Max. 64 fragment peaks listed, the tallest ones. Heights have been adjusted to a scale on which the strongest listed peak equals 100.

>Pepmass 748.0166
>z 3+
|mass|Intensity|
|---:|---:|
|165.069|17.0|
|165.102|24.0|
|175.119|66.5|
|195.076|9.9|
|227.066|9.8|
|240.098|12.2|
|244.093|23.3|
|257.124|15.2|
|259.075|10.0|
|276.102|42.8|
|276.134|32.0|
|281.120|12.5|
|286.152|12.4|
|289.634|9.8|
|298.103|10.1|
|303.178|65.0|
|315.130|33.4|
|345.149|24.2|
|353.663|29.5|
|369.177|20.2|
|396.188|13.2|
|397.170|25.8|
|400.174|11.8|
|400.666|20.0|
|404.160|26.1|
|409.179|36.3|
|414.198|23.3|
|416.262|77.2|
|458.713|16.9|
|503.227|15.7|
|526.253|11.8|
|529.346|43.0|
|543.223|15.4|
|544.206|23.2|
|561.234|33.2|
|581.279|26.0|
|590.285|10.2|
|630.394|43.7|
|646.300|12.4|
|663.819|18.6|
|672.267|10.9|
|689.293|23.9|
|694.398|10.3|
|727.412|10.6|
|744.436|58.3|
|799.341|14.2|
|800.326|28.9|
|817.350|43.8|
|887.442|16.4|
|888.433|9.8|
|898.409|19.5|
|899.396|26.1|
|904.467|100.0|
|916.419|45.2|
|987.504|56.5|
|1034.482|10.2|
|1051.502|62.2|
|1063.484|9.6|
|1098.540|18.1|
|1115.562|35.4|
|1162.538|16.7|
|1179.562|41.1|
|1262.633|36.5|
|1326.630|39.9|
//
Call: QDAVM[Oxidation]QQVFQM[Oxidation]C[Carbamidomethyl]NTLLQR
Confidence: very high, 99%
PTMs: oxidation on M5, oxidation on M11 and carbamidomethylation on C12 | Molecular formula: C92H152N28O31S3 | Theoretical neutral mass: 2241.0340 Da | Mass error: -2.7 ppm | Share of listed intensity explained: 82% | Protein: Serine-protein kinase ATM (ATM, Q13315)
Identified fragments: [(175.119, "y1"), (227.066, "b2-17"), (244.093, "b2"), (257.124, "internal QQ"), (276.102, "internal M[Oxidation]Q"), (276.134, "internal FQ"), (286.152, "y2-17"), (298.103, "b3-17"), (303.178, "y2"), (315.130, "b3"), (396.188, "b4-18"), (397.170, "b4-17"), (404.160, "internal M[Oxidation]QQ"), (414.198, "b4"), (416.262, "y3"), (503.227, "internal VM[Oxidation]QQ"), (526.253, "y8^2"), (529.346, "y4"), (543.223, "b5-18"), (544.206, "b5-17"), (561.234, "b5"), (581.279, "y9-18^2"), (590.285, "y9^2"), (630.394, "y5"), (663.819, "y10^2"), (672.267, "b6-17"), (689.293, "b6"), (727.412, "y6-17"), (744.436, "y6"), (799.341, "b7-18"), (800.326, "b7-17"), (817.350, "b7"), (887.442, "y7-17"), (898.409, "b8-18"), (899.396, "b8-17"), (904.467, "y7"), (916.419, "b8"), (987.504, "y8-64"), (1034.482, "y8-17"), (1051.502, "y8"), (1063.484, "b9"), (1115.562, "y9-64"), (1162.538, "y9-17"), (1179.562, "y9"), (1262.633, "y10-64"), (1326.630, "y10")]

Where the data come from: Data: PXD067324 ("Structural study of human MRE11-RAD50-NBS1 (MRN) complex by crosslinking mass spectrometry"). Source species: Homo sapiens. Conditions of this sample: material: purified recombinant MRN complex with ATM and DNA; strain: Expi293F (expression host); treatment: BS3 crosslinking with 80 bp dsDNA, ATP and ATM; extract: in-gel trypsin digest. Cleavage enzyme: trypsin. Recorded on Orbitrap Exploris 480. These are deconvoluted peaks, so an ion of higher charge, the precursor included, can appear at its 1+ m/z.